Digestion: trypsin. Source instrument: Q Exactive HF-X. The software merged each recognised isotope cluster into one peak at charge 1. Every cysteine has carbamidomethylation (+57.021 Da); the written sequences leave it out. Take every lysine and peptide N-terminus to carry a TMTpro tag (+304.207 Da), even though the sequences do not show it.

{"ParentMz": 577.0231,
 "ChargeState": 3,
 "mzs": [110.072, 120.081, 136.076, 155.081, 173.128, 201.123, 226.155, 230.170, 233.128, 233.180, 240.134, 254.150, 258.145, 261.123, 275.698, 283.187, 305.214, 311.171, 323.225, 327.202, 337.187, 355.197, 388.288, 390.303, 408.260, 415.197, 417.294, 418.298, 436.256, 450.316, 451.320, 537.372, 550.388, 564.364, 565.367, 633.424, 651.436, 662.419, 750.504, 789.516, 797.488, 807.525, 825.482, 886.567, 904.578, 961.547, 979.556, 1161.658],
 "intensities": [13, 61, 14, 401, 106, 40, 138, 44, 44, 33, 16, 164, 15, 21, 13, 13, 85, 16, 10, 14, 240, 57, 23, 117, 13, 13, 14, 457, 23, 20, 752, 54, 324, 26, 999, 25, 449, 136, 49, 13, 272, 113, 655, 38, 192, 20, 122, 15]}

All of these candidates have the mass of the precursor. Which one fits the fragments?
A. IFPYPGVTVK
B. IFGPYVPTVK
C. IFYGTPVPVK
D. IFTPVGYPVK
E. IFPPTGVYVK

It is A, IFPYPGVTVK. Matched b and y ions stand at 12 for A, 6 for B, 5 for C, 5 for D and 6 for E.

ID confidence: 99%
Peaks accounted for: 565.367: b2; 451.320: y1; 825.482: b4; 418.298: b1; 651.436: y3; 155.081: internal PG; 550.388: y2; 797.488: a4; 904.578: y6; 254.150: internal PGV; 662.419: b3; 979.556: b6; 390.303: a1; 807.525: y5; 173.128: internal VT-CO; 305.214: tag ion; 120.081: imm(F); 355.197: internal PGVT; 537.372: a2; 750.504: y4; 233.128: internal PY-CO; 201.123: internal VT; 886.567: y6-H2O; 633.424: y3-H2O; 261.123: internal PY; 961.547: b6-H2O; 240.134: internal GVT-H2O; 258.145: internal GVT; 1161.658: b8-H2O; 136.076: imm(Y); 789.516: y5-H2O; 275.698: y2²⁺; 415.197: internal PYPG